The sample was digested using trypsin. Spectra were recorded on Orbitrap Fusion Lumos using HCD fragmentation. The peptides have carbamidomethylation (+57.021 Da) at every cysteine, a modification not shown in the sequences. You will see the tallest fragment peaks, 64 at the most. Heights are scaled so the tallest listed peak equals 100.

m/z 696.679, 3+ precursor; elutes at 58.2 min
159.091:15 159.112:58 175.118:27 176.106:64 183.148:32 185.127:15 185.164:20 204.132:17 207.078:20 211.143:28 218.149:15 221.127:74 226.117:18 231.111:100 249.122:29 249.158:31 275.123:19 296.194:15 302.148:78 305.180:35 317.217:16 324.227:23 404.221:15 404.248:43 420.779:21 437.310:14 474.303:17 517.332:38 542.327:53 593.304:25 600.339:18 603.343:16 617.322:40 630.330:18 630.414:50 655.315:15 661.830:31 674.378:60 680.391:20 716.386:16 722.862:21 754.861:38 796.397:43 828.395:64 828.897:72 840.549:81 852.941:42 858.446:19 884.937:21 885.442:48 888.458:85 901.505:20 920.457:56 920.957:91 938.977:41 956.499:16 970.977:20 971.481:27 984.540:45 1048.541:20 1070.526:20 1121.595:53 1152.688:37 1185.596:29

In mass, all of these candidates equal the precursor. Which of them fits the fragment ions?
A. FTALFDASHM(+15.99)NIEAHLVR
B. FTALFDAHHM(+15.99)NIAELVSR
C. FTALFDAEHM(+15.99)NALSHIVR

Best fit: B

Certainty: very strong
Annotated peaks: y1 = 175.12 | y4 = 474.30 | y5 = 603.34 | y6 = 674.38 | y8 = 901.51 | y9 = 1048.54 | y10 = 1185.60 | y10 2+ = 593.30 | y11 2+ = 661.83 | y13 2+ = 754.86 | y14 2+ = 828.40 | y15 2+ = 884.94 | y16 2+ = 920.46 | y17 2+ = 970.98 | b2 = 249.12 | y9-CH4SO = 984.54 | y10-CH4SO = 1121.60 | y13-CH4SO 2+ = 722.86 | y14-CH4SO 2+ = 796.40 | y15-CH4SO 2+ = 852.94 | y16-CH4SO 2+ = 888.46 | y17-CH4SO 2+ = 938.98 | b2-H2O = 231.11 | b3-H2O = 302.15 | a2 = 221.13 | y14 2+ M+1 = 828.90 | y16 2+ M+1 = 920.96 | y17 2+ M+1 = 971.48